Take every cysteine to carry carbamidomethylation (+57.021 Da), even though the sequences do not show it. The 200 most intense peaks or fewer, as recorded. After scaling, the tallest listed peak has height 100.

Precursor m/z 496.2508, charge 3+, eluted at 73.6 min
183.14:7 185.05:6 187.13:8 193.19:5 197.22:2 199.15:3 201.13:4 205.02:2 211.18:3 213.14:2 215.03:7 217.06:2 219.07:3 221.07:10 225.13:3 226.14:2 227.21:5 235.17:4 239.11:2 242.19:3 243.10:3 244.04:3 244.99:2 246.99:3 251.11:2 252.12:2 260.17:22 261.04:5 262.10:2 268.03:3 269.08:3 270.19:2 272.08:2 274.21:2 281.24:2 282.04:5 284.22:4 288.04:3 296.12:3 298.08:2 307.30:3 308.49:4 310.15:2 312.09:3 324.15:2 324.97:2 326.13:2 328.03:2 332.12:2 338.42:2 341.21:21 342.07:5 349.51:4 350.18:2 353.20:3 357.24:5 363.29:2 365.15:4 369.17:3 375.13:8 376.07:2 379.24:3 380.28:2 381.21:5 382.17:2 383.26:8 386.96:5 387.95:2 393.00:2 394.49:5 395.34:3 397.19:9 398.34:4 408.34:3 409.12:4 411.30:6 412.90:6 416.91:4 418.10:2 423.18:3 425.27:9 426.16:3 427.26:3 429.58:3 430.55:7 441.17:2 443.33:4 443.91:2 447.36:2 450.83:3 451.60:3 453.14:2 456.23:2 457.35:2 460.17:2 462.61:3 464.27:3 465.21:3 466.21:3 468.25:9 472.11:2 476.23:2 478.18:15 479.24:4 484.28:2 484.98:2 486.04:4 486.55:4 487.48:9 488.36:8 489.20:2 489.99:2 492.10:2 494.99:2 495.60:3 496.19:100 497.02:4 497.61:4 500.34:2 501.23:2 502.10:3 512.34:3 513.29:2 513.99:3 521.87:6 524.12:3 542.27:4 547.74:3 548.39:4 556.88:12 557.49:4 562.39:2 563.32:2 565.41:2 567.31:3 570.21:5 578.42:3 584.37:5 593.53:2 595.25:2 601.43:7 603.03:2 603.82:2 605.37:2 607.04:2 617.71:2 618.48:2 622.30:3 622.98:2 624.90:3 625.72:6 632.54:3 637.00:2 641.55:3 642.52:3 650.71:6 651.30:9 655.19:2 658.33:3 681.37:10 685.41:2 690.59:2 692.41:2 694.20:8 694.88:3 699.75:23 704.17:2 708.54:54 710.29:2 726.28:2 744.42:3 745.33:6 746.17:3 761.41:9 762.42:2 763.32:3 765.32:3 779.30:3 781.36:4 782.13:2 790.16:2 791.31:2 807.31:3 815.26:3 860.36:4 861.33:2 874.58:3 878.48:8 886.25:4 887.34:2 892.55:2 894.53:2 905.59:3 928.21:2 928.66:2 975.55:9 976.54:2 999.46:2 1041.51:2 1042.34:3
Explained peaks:
708.54: y12^2
260.17: y2
556.88: b10^2 or y9^2
761.41: y6
651.30: y11^2
975.55: y8
187.13: b2
601.43: y5
584.37: y5-NH3
381.21: y6^2
357.24: y3-H2O
976.54: y8 isotope
762.42: y6 isotope
726.28: b7
999.46: b9
Peptide: AN(deam)GMHTLCLLDIK
Reliability: 0.95
Modifications: deamidation on N2 | Explained intensity: 17% | Bonds covered: 7 of 12 | Organism: Mus musculus | Observed mass: 1485.731 Da | Order not fixed by the main ion series: G3-H5, T6-L7, L10-D11, I12-K13

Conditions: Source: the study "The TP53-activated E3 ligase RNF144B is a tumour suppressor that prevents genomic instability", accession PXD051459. The analysed material came from Mus musculus. Sample conditions: material: oncogene-expressing (E1A, HRas G12V) mouse embryonic fibroblasts; genotype: Rnf144b knockdown (shRNA); medium: DMEM with 10% FBS. Digestion protease: trypsin. Fragment spectra were generated by HCD and measured on Orbitrap Eclipse. Expect fragment mass errors of up to 0.5 m/z.